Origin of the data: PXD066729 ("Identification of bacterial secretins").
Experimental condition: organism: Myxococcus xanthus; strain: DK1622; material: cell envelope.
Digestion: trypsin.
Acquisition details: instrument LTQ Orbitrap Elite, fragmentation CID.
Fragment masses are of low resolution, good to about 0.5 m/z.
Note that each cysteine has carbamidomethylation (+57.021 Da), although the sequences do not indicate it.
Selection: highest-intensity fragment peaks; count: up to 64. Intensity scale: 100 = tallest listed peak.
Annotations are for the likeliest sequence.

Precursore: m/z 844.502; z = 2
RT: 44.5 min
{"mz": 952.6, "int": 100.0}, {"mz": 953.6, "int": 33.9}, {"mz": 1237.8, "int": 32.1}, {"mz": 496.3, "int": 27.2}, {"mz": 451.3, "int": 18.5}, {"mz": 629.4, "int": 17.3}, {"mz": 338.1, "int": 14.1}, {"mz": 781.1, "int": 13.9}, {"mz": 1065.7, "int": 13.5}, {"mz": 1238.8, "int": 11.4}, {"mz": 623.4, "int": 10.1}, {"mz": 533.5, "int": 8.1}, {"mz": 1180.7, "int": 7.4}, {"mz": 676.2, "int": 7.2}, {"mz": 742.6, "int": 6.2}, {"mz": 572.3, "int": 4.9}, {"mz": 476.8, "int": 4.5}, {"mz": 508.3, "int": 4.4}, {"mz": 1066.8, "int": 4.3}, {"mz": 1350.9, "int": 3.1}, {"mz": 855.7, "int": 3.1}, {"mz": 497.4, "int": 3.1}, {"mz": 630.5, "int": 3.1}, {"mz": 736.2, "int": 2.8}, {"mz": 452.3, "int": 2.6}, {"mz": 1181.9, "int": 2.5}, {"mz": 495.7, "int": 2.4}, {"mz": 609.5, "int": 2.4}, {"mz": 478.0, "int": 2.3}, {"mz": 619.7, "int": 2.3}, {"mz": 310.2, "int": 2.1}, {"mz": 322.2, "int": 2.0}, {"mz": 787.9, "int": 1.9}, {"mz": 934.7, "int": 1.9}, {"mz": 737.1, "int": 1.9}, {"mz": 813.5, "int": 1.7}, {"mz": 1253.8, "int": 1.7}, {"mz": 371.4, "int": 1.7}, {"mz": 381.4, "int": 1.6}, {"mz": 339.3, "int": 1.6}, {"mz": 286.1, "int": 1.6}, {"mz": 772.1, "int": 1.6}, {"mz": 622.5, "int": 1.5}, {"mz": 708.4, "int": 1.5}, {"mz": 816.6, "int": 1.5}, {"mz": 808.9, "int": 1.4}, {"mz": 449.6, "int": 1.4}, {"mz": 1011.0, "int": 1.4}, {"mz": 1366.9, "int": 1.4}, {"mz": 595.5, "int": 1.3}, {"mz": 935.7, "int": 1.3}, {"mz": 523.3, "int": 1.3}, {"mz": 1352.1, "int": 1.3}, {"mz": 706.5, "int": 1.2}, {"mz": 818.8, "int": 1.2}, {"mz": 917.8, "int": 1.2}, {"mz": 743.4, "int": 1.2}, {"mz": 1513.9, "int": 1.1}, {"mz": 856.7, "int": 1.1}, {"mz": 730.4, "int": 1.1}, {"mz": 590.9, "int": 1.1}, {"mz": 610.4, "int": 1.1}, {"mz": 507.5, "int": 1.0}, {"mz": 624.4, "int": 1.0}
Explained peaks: 322.2 -> y(2), 572.3 -> y(4), 629.4 -> y(5), 742.6 -> y(6), 855.7 -> y(7), 952.6 -> y(8), 476.8 -> y(8)^2, 1065.7 -> y(9), 533.5 -> y(9)^2, 1180.7 -> y(10), 1237.8 -> y(11), 619.7 -> y(11)^2, 1350.9 -> y(12), 676.2 -> y(12)^2, 781.1 -> y(14)^2, 338.1 -> b(3), 451.3 -> b(4), 508.3 -> b(5), 623.4 -> b(6), 1366.9 -> b(13), 1513.9 -> b(14), 310.2 -> a(3), 452.3 -> b(4) M+1, 624.4 -> b(6) M+1, 630.5 -> y(5) M+1, 743.4 -> y(6) M+1, 856.7 -> y(7) M+1, 953.6 -> y(8) M+1, 1066.8 -> y(9) M+1, 1181.9 -> y(10) M+1, 1238.8 -> y(11) M+1
Assignment: [Formyl]-VPLLGDIPLLGHLFR
Confidence in the match: probable, 90%
PTMs: formylation on the N-terminus
Theoretical neutral mass: 1686.9821 Da
Explained intensity: 81%
From protein: General secretion pathway protein D (gspD, Q1D9E0)
Location: 674-688
Precursor neutral mass: 1686.989 Da
Residues whose order the peaks leave open: P2-L3, H12-L13